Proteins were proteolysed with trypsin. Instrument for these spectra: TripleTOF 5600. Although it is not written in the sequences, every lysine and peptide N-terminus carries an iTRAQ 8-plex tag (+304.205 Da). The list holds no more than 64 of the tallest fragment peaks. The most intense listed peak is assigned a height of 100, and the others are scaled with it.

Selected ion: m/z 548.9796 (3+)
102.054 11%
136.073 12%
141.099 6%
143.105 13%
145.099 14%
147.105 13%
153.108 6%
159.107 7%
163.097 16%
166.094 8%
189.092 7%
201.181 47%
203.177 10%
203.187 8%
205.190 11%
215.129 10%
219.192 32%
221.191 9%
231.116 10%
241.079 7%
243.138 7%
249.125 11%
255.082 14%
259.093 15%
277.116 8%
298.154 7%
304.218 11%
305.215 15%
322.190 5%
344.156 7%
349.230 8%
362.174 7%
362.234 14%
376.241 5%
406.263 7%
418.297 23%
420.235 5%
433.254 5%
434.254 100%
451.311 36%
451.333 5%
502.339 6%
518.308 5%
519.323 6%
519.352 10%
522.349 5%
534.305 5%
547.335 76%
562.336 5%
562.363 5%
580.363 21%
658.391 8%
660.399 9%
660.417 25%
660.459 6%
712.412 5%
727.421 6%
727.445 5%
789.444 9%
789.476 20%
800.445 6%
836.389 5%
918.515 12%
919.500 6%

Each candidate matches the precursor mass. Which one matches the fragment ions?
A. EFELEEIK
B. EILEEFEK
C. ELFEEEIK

B, namely EILEEFEK.

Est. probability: 99%
Explained peaks: 451.311 is y1; 580.363 is y2; 727.421 is y3; 434.254 is b1; 547.335 is b2; 660.417 is b3; 789.476 is b4; 918.515 is b5; 562.336 is y2-H2O; 406.263 is a1; 519.352 is a2; 102.054 is immonium E